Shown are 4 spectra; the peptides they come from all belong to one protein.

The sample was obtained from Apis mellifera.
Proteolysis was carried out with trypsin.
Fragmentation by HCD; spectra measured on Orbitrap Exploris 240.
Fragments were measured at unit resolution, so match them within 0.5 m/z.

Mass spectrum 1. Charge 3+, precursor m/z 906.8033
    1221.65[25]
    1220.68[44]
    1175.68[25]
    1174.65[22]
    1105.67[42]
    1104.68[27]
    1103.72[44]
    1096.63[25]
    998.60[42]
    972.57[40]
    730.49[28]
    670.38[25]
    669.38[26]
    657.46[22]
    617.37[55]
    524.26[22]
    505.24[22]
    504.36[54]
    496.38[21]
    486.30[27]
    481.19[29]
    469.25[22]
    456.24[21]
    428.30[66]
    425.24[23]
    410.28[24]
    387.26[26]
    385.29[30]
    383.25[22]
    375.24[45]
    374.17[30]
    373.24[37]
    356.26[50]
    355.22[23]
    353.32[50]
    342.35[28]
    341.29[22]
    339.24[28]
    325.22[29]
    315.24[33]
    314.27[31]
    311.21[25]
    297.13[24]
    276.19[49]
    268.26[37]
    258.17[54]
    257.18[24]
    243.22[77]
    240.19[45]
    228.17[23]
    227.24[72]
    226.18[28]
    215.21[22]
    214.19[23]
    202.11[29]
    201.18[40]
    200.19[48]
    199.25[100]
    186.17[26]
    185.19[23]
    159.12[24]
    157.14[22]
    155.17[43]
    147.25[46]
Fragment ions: y1 +K 147.25 | y2 +E 276.19 | y3 +V 375.24 | y4 +E 504.36 | y5 +I 617.37 | y6 +I 730.49 | y8 +NQ 972.57 | y9 +M 1103.72 | y10 +A 1174.65 | b2 +IL 227.24 | b3 +S 314.27 | b4 +N 428.30 | b6 +IQ 669.38 | y4-H2O 486.30 | b4-H2O 410.28 | b5-NH3 524.26 | a2 199.25 | y4 M+1 505.24
Sequence: ILSNIQTSSSTVAQNAMNQIIEVEK
ID confidence: very strong, 99%

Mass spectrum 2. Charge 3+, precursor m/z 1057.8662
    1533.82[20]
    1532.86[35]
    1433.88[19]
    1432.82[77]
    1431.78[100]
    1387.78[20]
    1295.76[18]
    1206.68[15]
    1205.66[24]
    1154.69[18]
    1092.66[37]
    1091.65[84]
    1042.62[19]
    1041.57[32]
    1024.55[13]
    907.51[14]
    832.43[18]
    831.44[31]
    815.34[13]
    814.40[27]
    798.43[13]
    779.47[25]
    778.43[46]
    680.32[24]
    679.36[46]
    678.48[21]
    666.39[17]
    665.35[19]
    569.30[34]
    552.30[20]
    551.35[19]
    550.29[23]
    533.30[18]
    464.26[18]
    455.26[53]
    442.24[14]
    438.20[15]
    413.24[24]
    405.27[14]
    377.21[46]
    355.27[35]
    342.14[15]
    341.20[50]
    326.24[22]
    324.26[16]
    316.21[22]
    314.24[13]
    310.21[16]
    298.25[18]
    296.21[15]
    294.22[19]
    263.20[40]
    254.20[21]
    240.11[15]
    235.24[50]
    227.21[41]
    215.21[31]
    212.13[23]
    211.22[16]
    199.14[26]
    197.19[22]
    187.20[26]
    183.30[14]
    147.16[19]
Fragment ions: y1 +K 147.16 | y2 +F 294.22 | y4 +QQ 550.29 | y5 +E 679.36 | y6 +V 778.43 | y7 +E 907.51 | y9 +PS 1091.65 | y10 +N 1205.66 | y12 +PE 1431.78 | y13 +T 1532.86 | b2 +YV 263.20 | b3 +N 377.21 | b7 831.44 | b9 +PI 1041.57 | b10 +L 1154.69 | y3-NH3 405.27 | y4-NH3 533.30 | b7-NH3 814.40 | b9-NH3 1024.55 | b12-NH3 1295.76 | a2 235.24 | y5 M+1 680.32 | y6 M+1 779.47 | b7-NH3 M+1 815.34 | b7 M+1 832.43 | b9 M+1 1042.62 | y9 M+1 1092.66 | y10 M+1 1206.68 | y12 M+1 1432.82 | y13 M+1 1533.82
Sequence: YVNPNNEPILGTITITPENPSEVEQQFK
ID confidence: very strong, 99%

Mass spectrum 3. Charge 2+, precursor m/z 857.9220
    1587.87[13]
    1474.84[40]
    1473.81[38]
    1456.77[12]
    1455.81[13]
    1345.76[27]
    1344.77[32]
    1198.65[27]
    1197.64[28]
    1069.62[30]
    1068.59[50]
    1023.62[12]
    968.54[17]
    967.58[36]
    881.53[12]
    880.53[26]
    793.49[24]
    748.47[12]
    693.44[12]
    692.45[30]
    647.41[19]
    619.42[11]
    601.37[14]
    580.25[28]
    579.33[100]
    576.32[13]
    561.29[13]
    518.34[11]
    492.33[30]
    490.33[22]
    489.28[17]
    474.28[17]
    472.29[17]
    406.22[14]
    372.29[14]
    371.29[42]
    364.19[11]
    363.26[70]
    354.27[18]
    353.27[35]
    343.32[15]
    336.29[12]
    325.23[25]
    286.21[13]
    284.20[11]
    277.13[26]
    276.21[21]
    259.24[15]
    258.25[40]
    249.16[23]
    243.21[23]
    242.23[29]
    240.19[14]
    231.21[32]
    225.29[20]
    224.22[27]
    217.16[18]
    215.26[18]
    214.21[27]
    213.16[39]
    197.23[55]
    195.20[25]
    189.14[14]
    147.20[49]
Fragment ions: y1 +K 147.20 | y2 +E 276.21 | y3 +S 363.26 | y4 +E 492.33 | y5 +S 579.33 | y6 +I 692.45 | y7 +T 793.49 | y8 +S 880.53 | y9 +S 967.58 | y10 +T 1068.59 | y11 +E 1197.64 | y12 +F 1344.77 | y13 +E 1473.81 | b2 +KI 242.23 | b3 +E 371.29 | b4 +F 518.34 | b5 +E 647.41 | b6 +T 748.47 | b9 +SST 1023.62 | y2-H2O 258.25 | y4-H2O 474.28 | y5-H2O 561.29 | y13-H2O 1455.81 | b2-H2O 224.22 | b3-H2O 353.27 | a3 343.32 | a4 490.33 | a5 619.42 | y3 M+1 364.19 | b3 M+1 372.29 | y5 M+1 580.25 | y6 M+1 693.44 | y8 M+1 881.53 | y9 M+1 968.54 | y10 M+1 1069.62 | y11 M+1 1198.65 | y12 M+1 1345.76 | y13-H2O M+1 1456.77 | y13 M+1 1474.84
Sequence: KIEFETSSTISESEK
ID confidence: very strong, 99%

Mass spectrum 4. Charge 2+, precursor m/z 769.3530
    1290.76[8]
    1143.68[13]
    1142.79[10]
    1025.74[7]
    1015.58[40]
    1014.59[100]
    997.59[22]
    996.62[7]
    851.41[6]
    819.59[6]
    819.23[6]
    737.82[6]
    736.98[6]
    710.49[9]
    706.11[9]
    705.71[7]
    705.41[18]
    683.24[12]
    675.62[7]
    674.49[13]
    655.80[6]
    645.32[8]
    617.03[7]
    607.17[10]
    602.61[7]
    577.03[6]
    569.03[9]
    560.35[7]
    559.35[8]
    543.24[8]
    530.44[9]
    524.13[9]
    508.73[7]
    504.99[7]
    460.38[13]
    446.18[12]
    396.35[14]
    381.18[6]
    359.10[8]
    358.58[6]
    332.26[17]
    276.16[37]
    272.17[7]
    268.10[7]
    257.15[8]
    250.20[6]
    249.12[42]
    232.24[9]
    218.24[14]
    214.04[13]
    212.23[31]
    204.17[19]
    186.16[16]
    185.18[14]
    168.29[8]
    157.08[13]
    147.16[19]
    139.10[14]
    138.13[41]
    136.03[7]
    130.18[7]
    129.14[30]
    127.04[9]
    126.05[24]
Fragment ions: y1 +K 147.16 | y2 +A 218.24 | y3 +N 332.26 | y4 +N 446.18 | y5 +L 559.35 | y6 +D 674.49 | y9 +PEN 1014.59 | y10 +K 1142.79 | y11^2 +M(ox) 645.32 | b2 +TM(ox) 249.12 | b3 +M(ox) 396.35 | y1-H2O 129.14 | y9-H2O 996.62 | y9-NH3 997.59 | y6 M+1 675.62 | y9 M+1 1015.58
Sequence: TM(ox)M(ox)KPENDLNNAK
ID confidence: very strong, 99%

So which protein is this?
Laminin subunit alpha (LOC412663, A0A7M7MR84).